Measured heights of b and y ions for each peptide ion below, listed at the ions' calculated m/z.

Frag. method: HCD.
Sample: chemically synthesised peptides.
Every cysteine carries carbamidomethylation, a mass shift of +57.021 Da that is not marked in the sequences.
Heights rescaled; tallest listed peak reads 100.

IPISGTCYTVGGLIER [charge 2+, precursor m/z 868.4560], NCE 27
BEGIN PEAKS
175.119:6 (y1)
211.144:31 (b2)
304.162:5 (y2)
324.228:8 (b3)
411.260:7 (b4)
417.246:4 (y3)
468.282:4 (b5)
569.329:2 (b6)
587.351:5 (y5)
644.373:22 (y6)
706.846:3 (y13^2)
729.360:2 (b7)
743.441:10 (y7)
763.388:4 (y14^2)
811.914:100 (y15^2)
844.489:19 (y8)
892.423:2 (b8)
993.471:3 (b9)
1007.552:14 (y9)
1092.539:2 (b10)
1167.583:16 (y10)
1268.630:8 (y11)
1319.666:1 (b13)
1325.652:23 (y12)
1412.684:48 (y13)
1525.768:18 (y14)
1622.821:2 (y15)
END PEAKS

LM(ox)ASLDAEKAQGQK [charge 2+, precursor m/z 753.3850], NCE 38
BEGIN PEAKS
147.113:19 (y1)
261.127:100 (b2)
275.171:4 (y2)
332.164:17 (b3)
332.193:24 (y3)
419.196:9 (b4)
430.235:5 (y8^2)
460.251:26 (y4)
487.749:4 (y9^2)
488.244:3 (b9^2)
531.289:58 (y5)
532.280:11 (b5)
544.291:5 (y10^2)
587.807:8 (y11^2)
623.325:7 (y12^2)
647.307:2 (b6)
659.383:32 (y6)
696.843:4 (y13^2)
788.426:15 (y7)
859.463:30 (y8)
974.490:36 (y9)
975.482:11 (b9)
1046.519:2 (b10)
1087.574:16 (y10)
1174.606:19 (y11)
1245.643:19 (y12)
END PEAKS

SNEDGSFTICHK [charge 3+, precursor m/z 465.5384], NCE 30
BEGIN PEAKS
147.113:16 (y1)
202.082:46 (b2)
279.147:5 (y4^2)
284.172:37 (y2)
329.671:17 (y5^2)
331.125:3 (b3)
403.205:29 (y6^2)
444.202:74 (y3)
446.721:14 (y7^2)
475.232:44 (y8^2)
532.745:21 (y9^2)
557.286:62 (y4)
590.205:2 (b6)
597.266:10 (y10^2)
654.288:2 (y11^2)
658.334:100 (y5)
805.403:44 (y6)
892.435:10 (y7)
949.456:17 (y8)
1064.483:8 (y9)
END PEAKS

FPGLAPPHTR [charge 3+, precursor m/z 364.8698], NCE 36
BEGIN PEAKS
175.119:23 (y1)
207.116:11 (y3^2)
245.128:3 (b2)
255.643:29 (y4^2)
276.167:23 (y2)
302.150:3 (b3)
304.169:55 (y5^2)
339.688:3 (y6^2)
413.226:37 (y3)
486.271:2 (b5)
510.278:100 (y4)
607.331:69 (y5)
678.368:22 (y6)
791.452:2 (y7)
848.474:7 (y8)
END PEAKS

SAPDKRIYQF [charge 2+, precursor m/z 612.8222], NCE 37
BEGIN PEAKS
159.076:31 (b2)
166.086:48 (y1)
294.145:8 (y2)
427.748:14 (y6^2)
457.208:2 (y3)
533.788:54 (y8^2)
569.306:6 (y9^2)
655.352:9 (b6)
726.393:22 (y5)
768.436:3 (b7)
854.488:100 (y6)
931.500:5 (b8)
969.515:53 (y7)
1066.568:72 (y8)
END PEAKS

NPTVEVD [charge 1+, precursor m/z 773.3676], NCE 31
BEGIN PEAKS
212.103:48 (b2)
313.151:36 (b3)
362.156:4 (y3)
412.219:32 (b4)
461.224:5 (y4)
541.262:100 (b5)
640.330:47 (b6)
659.325:23 (y6)
END PEAKS

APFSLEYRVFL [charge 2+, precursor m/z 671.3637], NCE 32
BEGIN PEAKS
132.102:8 (y1)
169.097:37 (b2)
279.170:5 (y2)
316.166:11 (b3)
403.198:8 (b4)
470.269:5 (y7^2)
482.748:6 (b8^2)
516.282:2 (b5)
532.282:3 (b9^2)
534.340:6 (y4)
587.319:2 (y9^2)
605.816:4 (b10^2)
635.845:23 (y10^2)
645.324:3 (b6)
697.403:32 (y5)
826.446:52 (y6)
939.530:38 (y7)
964.489:5 (b8)
1026.562:100 (y8)
1063.557:7 (b9)
1173.630:73 (y9)
1270.683:5 (y10)
END PEAKS

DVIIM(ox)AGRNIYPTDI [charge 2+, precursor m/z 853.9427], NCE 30
BEGIN PEAKS
132.102:2 (y1)
215.103:15 (b2)
247.129:9 (y2)
328.187:16 (b3)
348.177:9 (y3)
441.271:4 (b4)
445.229:100 (y4)
493.758:7 (b9^2)
550.300:3 (b10^2)
608.293:20 (y5)
659.343:3 (b6)
872.466:2 (b8)
986.509:12 (b9)
1048.542:9 (y9)
1099.593:23 (b10)
1119.579:6 (y10)
1262.656:76 (b11)
1266.615:6 (y11)
1379.699:4 (y12)
END PEAKS

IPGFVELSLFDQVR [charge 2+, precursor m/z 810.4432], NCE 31
BEGIN PEAKS
175.119:8 (y1)
211.144:10 (b2)
268.166:10 (b3)
274.187:3 (y2)
402.246:24 (y3)
415.234:13 (b4)
489.274:1 (y8^2)
514.302:10 (b5)
517.273:10 (y4)
643.345:24 (b6)
664.341:28 (y5)
753.901:100 (y13^2)
756.429:5 (b7)
777.425:24 (y6)
843.461:3 (b8)
864.457:75 (y7)
956.545:2 (b9)
977.541:53 (y8)
1106.584:82 (y9)
1205.652:51 (y10)
1218.641:2 (b11)
1352.721:11 (y11)
1409.742:42 (y12)
1506.795:7 (y13)
END PEAKS

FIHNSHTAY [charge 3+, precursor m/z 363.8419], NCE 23
BEGIN PEAKS
182.081:85 (y1)
253.118:8 (y2)
261.160:9 (b2)
368.680:37 (b6^2)
398.219:6 (b3)
415.183:22 (y7^2)
419.204:100 (b7^2)
454.722:68 (b8^2)
471.725:49 (y8^2)
578.257:4 (y5)
736.353:9 (b6)
END PEAKS

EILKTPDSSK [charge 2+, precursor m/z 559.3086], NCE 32
BEGIN PEAKS
147.113:37 (y1)
234.145:15 (y2)
243.134:63 (b2)
321.177:51 (y3)
356.218:7 (b3)
381.703:20 (y7^2)
438.245:26 (y8^2)
494.787:13 (y9^2)
533.257:62 (y5)
634.304:100 (y6)
762.399:58 (y7)
797.440:8 (b7)
875.483:81 (y8)
971.504:10 (b9)
END PEAKS